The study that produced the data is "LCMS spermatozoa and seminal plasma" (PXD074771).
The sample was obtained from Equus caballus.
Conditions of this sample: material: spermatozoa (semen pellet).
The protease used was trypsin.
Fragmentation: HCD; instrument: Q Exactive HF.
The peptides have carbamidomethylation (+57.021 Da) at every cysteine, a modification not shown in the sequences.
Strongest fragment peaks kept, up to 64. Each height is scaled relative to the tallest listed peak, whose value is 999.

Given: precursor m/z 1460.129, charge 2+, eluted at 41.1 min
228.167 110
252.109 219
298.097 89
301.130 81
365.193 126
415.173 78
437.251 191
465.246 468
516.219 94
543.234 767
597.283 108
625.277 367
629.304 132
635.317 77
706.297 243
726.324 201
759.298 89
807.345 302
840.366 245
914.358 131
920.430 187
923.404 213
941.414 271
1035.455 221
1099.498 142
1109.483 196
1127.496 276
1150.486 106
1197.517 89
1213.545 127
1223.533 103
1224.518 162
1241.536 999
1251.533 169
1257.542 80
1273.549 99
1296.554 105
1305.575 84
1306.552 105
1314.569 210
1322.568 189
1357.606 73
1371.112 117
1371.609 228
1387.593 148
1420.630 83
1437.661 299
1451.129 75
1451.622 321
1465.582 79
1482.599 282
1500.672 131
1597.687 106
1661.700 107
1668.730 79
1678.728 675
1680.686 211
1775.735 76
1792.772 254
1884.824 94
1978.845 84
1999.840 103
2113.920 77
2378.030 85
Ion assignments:
m/z 543.234: y4
m/z 706.297: y5 +Y
m/z 807.345: y6 +T
m/z 920.430: y7 +I
m/z 1035.455: y8 +D
m/z 1150.486: y9 +D
m/z 1251.533: y10 +T
m/z 1322.568: y11 +A
m/z 1482.599: y12 +C
m/z 1678.728: y14 +PV
m/z 1792.772: y15 +N
m/z 1978.845: y16 +W
m/z 465.246: b4
m/z 625.277: b5 +C
m/z 726.324: b6 +T
m/z 840.366: b7 +N
m/z 941.414: b8 +T
m/z 1127.496: b9 +W
m/z 1241.536: b10 +N
m/z 1437.661: b12 +PV
m/z 1597.687: b13 +C
m/z 1668.730: b14 +A
m/z 1999.840: b17 +TDD
m/z 1257.542: b21^2
m/z 1314.569: b22^2 +N
m/z 1371.112: b23^2 +I
m/z 1465.582: y12-NH3
m/z 1661.700: y14-NH3
m/z 1775.735: y15-NH3
m/z 923.404: b8-H2O
m/z 1109.483: b9-H2O
m/z 1223.533: b10-H2O
m/z 1224.518: b10-NH3
m/z 1420.630: b12-NH3
m/z 437.251: a4
m/z 597.283: a5
m/z 1099.498: a9
m/z 1213.545: a10
m/z 1451.129: precursor-H2O^2
m/z 1451.622: precursor-NH3^2
m/z 252.109: internal-HN
m/z 298.097: internal-HC
m/z 301.130: internal-WN
m/z 365.193: internal-HNI
m/z 415.173: internal-YHN
m/z 516.219: internal-NTWN
m/z 1371.609: b23^2+i
Match: DVLHCTNTWNPVCATDDITYHNIC 99%
Modifications: only the fixed ones | Chemical formula: C123H183N35O42S3 | Theoretical neutral mass: 2918.2422 Da | Explained intensity: 85% | Backbone bonds with an ion: 19 of 23 | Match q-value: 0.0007 | Organism: Equus caballus | Precursor neutral mass: 2918.243 Da | Specificity: one end was not made by the enzyme